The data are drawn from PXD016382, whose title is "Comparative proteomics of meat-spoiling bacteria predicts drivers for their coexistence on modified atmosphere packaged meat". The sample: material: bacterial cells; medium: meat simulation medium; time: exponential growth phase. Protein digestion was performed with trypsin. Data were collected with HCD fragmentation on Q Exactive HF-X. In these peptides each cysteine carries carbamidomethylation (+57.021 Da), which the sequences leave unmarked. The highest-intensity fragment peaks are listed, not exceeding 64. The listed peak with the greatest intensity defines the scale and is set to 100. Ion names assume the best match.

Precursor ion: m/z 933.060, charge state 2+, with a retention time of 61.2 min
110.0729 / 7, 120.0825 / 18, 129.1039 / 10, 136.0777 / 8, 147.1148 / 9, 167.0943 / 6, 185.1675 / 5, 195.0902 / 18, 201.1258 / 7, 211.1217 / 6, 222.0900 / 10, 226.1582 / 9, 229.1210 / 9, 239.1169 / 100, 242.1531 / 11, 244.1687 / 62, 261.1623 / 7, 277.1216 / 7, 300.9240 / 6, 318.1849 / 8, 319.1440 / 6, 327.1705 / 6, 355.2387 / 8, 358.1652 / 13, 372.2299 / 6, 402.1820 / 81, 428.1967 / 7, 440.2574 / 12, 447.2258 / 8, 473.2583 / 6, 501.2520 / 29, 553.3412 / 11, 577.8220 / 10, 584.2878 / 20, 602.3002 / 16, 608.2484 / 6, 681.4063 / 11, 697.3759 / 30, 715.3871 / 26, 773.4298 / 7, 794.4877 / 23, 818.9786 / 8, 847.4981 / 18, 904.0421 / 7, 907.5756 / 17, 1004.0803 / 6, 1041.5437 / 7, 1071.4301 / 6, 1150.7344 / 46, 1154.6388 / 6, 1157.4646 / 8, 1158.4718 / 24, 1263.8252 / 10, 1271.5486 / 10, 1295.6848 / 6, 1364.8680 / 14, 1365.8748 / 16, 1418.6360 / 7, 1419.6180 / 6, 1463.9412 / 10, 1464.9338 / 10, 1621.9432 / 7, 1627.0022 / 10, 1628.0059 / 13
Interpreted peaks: 147.1148 is y1+ +K, 244.1687 is y2+ +P, 1150.7344 is y10+, 1263.8252 is y11+ +L, 1364.8680 is y12+ +T, 1463.9412 is y13+ +V, 1627.0022 is y14+ +Y, 239.1169 is b2+ +TH, 402.1820 is b3+ +Y, 501.2520 is b4+ +V, 602.3002 is b5+ +T, 715.3871 is b6+ +L, 1041.5437 is b9+ +PTQ, 1154.6388 is b10+ +I, 577.8220 is b10++, 1621.9432 is b14+, 129.1039 is y1-H2O+, 226.1582 is y2-H2O+, 584.2878 is b5-H2O+, 697.3759 is b6-H2O+, 211.1217 is a2+, 473.2583 is a4+, 201.1258 is internal VT, 242.1531 is internal QI, 327.1705 is internal PTQ, 355.2387 is internal QII, 440.2574 is internal LPTQ, 553.3412 is internal PTQII, 681.4063 is internal PTQIIQ, 110.0729 is imm(H), 136.0777 is imm(Y), 1365.8748 is y12+ isotope, 1464.9338 is y13+ isotope, 1628.0059 is y14+ isotope
Match: THYVTLPTQIIQLIPK
Assignment confidence: 99%
Alternatives: none found
PTMs: none
Molecular formula: C88H145N21O23
Theoretical neutral mass: 1864.0822 Da
Matched intensity: 69%
Bond coverage: 9 of 15
Residues whose order the peaks leave open: T1-H2, P7-Q9, I11-I14